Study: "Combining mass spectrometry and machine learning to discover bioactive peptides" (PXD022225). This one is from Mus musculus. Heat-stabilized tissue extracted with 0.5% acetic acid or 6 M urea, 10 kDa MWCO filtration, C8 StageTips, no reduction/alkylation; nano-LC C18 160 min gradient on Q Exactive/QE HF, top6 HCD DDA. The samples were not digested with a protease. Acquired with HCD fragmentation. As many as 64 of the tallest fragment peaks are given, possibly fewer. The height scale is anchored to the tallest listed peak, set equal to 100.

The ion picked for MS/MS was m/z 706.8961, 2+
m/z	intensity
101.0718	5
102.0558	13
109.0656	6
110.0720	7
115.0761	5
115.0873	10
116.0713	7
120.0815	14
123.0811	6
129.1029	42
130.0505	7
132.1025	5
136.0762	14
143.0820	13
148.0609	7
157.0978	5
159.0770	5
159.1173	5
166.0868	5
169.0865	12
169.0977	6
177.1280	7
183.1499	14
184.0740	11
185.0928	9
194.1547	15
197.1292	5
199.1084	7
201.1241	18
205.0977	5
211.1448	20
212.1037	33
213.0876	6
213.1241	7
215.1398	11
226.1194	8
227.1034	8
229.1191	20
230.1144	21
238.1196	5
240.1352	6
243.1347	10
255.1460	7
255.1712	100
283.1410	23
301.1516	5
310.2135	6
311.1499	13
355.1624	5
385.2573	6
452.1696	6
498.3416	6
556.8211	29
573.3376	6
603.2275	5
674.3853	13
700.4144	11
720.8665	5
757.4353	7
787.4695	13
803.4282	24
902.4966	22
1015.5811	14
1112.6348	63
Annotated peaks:
385.2573 y3+ +PLR
573.3376 y5+ +ST
674.3853 y6+ +T
803.4282 y7+ +E
902.4966 y8+ +V
1015.5811 y9+ +L
1112.6348 y10+ +P
556.8211 y10++
143.0820 b2+ +AA
230.1144 b3+ +S
301.1516 b4+ +A
212.1037 b3-H2O+
283.1410 b4-H2O+
115.0873 a2+
310.2135 internal PLV
102.0558 E immonium
Best match: AASAPLVETSTPLR
Confidence: very high, 99%
Error: +7.5 ppm; Share of listed intensity explained: 36%; Backbone bonds with an ion: 9 of 13; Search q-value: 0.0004; Protein: ProSAAS (Pcsk1n, Q9QXV0); Position in protein: 45-58; Residues whose order the peaks leave open: S10-T11, P12-R14